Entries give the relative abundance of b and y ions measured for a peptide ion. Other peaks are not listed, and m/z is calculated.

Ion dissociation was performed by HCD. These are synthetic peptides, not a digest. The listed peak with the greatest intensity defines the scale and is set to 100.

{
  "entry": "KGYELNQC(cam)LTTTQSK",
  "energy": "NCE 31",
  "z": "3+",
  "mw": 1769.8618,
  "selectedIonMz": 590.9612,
  "peak_list": [[147.113,12,"y(1)"],[234.145,13,"y(2)"],[296.160,2,"b(5)++"],[333.177,1,"y(6)++"],[349.187,6,"b(3)"],[353.182,8,"b(6)++"],[362.203,9,"y(3)"],[417.211,21,"b(7)++"],[463.251,22,"y(4)"],[478.230,25,"b(4)"],[497.227,10,"b(8)++"],[553.769,2,"b(9)++"],[564.299,37,"y(5)"],[591.314,97,"b(5)"],[604.292,6,"b(10)++"],[647.327,6,"y(11)++"],[665.346,100,"y(6)"],[705.340,19,"b(12)++"],[705.357,19,"b(6)"],[778.430,45,"y(7)"],[833.415,24,"b(7)"],[938.461,23,"y(8)"],[993.446,19,"b(8)"],[1106.530,3,"b(9)"]]
}

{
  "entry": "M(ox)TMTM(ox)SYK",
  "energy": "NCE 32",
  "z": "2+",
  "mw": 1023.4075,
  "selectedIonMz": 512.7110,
  "peak_list": [[147.113,25,"y(1)"],[249.090,44,"b(2)"],[310.176,14,"y(2)"],[323.149,6,"y(5)++"],[380.131,9,"b(3)"],[388.669,6,"y(6)++"],[397.208,28,"y(3)"],[544.244,27,"y(4)"],[645.291,100,"y(5)"],[715.246,1,"b(6)"],[776.332,97,"y(6)"],[877.379,30,"y(7)"]]
}

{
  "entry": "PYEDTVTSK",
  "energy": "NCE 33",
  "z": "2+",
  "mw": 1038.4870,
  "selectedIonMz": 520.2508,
  "peak_list": [[147.113,18,"y(1)"],[234.145,18,"y(2)"],[261.123,38,"b(2)"],[335.193,39,"y(3)"],[390.166,12,"b(3)"],[434.261,8,"y(4)"],[471.724,3,"y(8)++"],[505.193,12,"b(4)"],[535.309,21,"y(5)"],[606.241,6,"b(5)"],[650.336,29,"y(6)"],[705.309,3,"b(6)"],[779.378,94,"y(7)"],[942.441,100,"y(8)"]]
}

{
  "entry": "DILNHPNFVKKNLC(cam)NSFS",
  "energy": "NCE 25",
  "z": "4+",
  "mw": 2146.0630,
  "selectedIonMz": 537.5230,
  "peak_list": [[106.050,57,"y(1)"],[229.118,54,"b(2)"],[253.118,7,"y(2)"],[342.202,7,"b(3)"],[476.238,5,"b(8)++"],[593.304,5,"b(5)"],[602.630,12,"y(15)+++"],[603.314,8,"b(15)+++"],[632.325,21,"b(16)+++"],[640.325,100,"y(16)+++"],[672.342,30,"y(11)++"],[681.347,10,"b(17)+++"],[777.890,15,"y(13)++"],[846.420,9,"y(14)++"],[947.983,8,"b(16)++"],[951.468,5,"b(8)"]]
}